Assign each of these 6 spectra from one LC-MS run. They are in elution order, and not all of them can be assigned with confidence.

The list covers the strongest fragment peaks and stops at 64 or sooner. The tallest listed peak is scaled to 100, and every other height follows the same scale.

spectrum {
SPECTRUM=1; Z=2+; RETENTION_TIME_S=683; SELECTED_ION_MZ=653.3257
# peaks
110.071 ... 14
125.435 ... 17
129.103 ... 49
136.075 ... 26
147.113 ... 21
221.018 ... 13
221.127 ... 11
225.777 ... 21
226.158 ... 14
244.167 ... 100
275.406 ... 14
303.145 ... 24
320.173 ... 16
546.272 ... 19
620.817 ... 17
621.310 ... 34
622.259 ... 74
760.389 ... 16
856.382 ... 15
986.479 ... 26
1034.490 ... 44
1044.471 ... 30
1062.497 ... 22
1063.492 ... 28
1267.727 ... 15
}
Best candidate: YRPEPSASSSPK
Conf.: 0.90
Calculated mass: 1304.6361 Da
Precursor neutral mass: 1304.637 Da
Peaks accounted for: y1-H2O = 129.103, immonium Y = 136.075, y1 = 147.113, y2-H2O = 226.158, y2 = 244.167, b2-NH3 = 303.145, b2 = 320.173, b4 = 546.272, y8 = 760.389, y10 = 986.479, a10 = 1034.490, b10-H2O = 1044.471, b10 = 1062.497, b10 13C = 1063.492

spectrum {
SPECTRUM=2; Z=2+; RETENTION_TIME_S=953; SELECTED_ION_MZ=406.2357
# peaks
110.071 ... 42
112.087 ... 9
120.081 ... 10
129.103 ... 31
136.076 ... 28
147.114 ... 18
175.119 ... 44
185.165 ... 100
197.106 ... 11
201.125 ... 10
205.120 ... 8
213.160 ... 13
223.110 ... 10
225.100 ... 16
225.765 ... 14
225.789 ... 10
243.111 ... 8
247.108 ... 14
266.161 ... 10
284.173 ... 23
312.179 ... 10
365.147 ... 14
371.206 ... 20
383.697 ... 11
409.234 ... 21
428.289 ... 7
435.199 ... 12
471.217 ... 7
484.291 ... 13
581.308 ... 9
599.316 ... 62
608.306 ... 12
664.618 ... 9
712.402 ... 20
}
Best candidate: VIDISHK
Conf.: 0.98
Calculated mass: 810.4600 Da
Precursor neutral mass: 810.457 Da
Peaks accounted for: immonium H = 110.071, y1-H2O = 129.103, y1 = 147.114, a2 = 185.165, int SH-CO = 197.106, int IS = 201.125, b2 = 213.160, int SH = 225.100, y2-H2O = 266.161, y2 = 284.173, y3 = 371.206, y4 = 484.291, y5-H2O = 581.308, y5 = 599.316, y6 = 712.402

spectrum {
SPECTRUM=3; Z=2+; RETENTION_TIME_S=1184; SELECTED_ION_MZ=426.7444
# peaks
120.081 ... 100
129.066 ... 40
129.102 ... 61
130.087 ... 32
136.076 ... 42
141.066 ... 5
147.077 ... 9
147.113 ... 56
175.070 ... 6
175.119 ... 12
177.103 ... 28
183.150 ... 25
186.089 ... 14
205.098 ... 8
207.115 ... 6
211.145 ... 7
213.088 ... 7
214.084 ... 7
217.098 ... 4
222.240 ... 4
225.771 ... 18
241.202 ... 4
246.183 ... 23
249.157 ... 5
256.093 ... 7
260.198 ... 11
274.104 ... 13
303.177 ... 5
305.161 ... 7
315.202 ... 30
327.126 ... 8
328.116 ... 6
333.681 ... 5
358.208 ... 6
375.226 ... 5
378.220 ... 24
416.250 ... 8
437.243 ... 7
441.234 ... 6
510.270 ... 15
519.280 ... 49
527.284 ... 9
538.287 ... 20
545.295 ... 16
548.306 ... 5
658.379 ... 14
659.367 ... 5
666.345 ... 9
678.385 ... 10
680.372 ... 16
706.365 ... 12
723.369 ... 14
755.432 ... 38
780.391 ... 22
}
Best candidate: KSVYEVK
Conf.: 0.30
Could also be: PLPDPSVK (0.25)
Precursor neutral mass: 851.474 Da
Peaks accounted for under the best match: y1-H2O = 129.102, y1-NH3 = 130.087, immonium Y = 136.076, y1 = 147.113, y2 = 246.183, b3 = 315.202, y3 = 375.226, y4 = 538.287, a6 = 678.385, b6 = 706.365
Another precursor seems to contribute: AGGFGSEVK (2+, m/z 426.22): b2 = 129.066, b3 = 186.089, y5 = 519.280, y6 = 666.345, y7 = 723.369, y8 = 780.391

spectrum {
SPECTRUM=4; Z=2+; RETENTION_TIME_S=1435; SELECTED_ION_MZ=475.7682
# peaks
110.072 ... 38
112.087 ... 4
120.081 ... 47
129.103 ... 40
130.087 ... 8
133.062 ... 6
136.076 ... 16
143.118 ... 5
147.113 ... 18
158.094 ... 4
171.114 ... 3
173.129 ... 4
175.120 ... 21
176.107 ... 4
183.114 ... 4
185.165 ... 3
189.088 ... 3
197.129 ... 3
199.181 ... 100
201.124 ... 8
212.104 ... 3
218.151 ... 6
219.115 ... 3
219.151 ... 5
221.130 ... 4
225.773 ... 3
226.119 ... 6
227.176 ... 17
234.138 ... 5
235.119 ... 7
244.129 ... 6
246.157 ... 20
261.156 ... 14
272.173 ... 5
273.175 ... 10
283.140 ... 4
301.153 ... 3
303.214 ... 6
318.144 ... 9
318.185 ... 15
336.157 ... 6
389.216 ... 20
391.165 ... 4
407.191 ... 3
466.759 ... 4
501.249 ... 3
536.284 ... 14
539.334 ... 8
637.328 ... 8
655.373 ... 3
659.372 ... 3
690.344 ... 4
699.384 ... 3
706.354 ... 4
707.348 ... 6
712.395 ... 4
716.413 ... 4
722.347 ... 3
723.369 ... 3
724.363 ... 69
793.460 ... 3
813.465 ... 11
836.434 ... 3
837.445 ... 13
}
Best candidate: IISTFAGNK
Conf.: 0.99
Calculated mass: 949.5233 Da
Precursor neutral mass: 949.522 Da
Peaks accounted for: immonium F = 120.081, y1-H2O = 129.103, y1-NH3 = 130.087, y1 = 147.113, int IS-CO = 173.129, int IS-H2O = 183.114, int ST = 189.088, a2 = 199.181, int IS = 201.124, int FA = 219.115, b2 = 227.176, y2-NH3 = 244.129, y2 = 261.156, y3-NH3 = 301.153, int STF-H2O = 318.144, int STF = 336.157, y4 = 389.216, int STFA = 407.191, p-H2O 2+ = 466.759, y5 = 536.284, y6 = 637.328, y7-H2O = 706.354, y7 = 724.363, y8 = 837.445

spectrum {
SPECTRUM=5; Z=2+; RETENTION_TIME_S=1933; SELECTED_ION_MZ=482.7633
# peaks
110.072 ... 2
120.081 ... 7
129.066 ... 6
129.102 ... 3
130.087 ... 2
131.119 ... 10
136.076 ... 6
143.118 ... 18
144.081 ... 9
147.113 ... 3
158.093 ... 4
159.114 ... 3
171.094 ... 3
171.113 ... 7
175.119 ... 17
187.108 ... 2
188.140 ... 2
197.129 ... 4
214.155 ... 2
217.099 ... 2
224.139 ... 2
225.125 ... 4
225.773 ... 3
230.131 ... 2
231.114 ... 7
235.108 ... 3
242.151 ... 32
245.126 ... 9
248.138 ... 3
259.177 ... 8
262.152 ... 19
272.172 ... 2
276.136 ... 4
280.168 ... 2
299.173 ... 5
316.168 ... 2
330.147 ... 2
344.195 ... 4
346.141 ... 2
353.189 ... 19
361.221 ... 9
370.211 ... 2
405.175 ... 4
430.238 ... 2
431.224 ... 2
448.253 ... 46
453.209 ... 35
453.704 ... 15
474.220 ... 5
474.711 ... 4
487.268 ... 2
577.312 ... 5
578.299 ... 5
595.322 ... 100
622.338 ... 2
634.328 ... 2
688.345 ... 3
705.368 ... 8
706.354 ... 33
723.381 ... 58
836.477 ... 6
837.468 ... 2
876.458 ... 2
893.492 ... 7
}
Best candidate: AGLQYASVR
Conf.: 0.85
Calculated mass: 963.5138 Da
Precursor neutral mass: 963.512 Da
Peaks accounted for: b2 = 129.066, immonium Y = 136.076, int GL-CO = 143.118, y1-NH3 = 158.093, int SV-CO = 159.114, int GL = 171.113, y1 = 175.119, int SV = 187.108, a3 = 214.155, b3-H2O = 224.139, int YA = 235.108, b3 = 242.151, int GLQ = 299.173, y3-NH3 = 344.195, y3 = 361.221, b4 = 370.211, y5-H2O = 577.312, y5-NH3 = 578.299, y5 = 595.322, y6-H2O = 705.368, y6-NH3 = 706.354, y6 = 723.381, y8-NH3 = 876.458, y8 = 893.492

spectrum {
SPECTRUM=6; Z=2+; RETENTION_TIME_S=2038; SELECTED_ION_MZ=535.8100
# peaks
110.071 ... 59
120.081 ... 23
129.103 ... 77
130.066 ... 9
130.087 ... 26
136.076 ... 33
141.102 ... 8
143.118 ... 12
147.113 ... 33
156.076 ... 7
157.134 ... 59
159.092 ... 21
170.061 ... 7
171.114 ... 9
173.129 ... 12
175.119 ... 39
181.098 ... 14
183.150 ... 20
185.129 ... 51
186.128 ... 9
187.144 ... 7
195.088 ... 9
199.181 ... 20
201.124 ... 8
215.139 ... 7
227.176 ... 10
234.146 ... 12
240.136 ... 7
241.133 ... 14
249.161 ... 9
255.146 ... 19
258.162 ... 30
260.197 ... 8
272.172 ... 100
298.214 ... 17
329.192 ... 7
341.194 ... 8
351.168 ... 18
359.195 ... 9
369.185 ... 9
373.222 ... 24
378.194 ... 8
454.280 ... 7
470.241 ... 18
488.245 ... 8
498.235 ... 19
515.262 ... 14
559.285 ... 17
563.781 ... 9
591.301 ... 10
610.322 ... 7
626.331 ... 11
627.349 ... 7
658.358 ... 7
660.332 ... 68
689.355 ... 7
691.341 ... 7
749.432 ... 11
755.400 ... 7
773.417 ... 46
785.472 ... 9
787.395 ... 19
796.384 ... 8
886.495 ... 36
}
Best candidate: AIILTADTPR
Conf.: 0.90
Calculated mass: 1069.6132 Da
Precursor neutral mass: 1069.605 Da
Peaks accounted for: a2 = 157.134, y1 = 175.119, b2 = 185.129, int LT-CO = 187.144, int II-CO = 199.181, int LT = 215.139, int II = 227.176, y2-NH3 = 255.146, y2 = 272.172, b3 = 298.214, y3 = 373.222, y4-H2O = 470.241, y4 = 488.245, y5 = 559.285, y6 = 660.332, y7-H2O = 755.400, y7 = 773.417, y8 = 886.495

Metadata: Protein digestion was performed with trypsin. Note that fragmentation was by HCD.